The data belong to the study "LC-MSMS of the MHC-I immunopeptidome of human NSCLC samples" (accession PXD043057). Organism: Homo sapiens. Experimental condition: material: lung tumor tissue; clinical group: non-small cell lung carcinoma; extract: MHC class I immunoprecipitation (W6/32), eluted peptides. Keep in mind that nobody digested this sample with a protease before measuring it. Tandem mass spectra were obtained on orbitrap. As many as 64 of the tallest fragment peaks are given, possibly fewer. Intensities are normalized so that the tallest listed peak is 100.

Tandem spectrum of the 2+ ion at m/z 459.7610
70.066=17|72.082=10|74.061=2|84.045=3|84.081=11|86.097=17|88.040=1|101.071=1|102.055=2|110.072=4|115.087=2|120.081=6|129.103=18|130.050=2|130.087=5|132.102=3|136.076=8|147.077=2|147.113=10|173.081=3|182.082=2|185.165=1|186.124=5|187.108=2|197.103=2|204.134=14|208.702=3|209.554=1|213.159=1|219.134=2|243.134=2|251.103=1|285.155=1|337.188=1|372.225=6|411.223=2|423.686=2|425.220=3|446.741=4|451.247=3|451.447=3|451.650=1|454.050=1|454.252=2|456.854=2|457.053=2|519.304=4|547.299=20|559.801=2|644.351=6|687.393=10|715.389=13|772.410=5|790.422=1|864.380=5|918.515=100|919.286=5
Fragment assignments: p at 918.515, b_5 at 547.299, y_1-H2O at 129.103, Imm-P at 70.066, y_2 at 204.134, b_7 at 715.389, Imm-K-NH3 at 84.081, a_7 at 687.393, y_1 at 147.113, Imm-V at 72.082, y_4 at 372.225, b_6 at 644.351, Imm-F at 120.081, b_8 at 772.410, y_2-H2O at 186.124, y_1-NH3 at 130.087, a_5 at 519.304, p-NH3^2 at 451.247, b_2-NH3 at 197.103, y_2-NH3 at 187.108
Putative peptide: GRVSFPAGK (98%)
Formula: C41H67N13O11; Bonds covered: 4 of 8; From protein: Putative phospholipase B-like 2 (PLBD2, Q8NHP8); Organism: Homo sapiens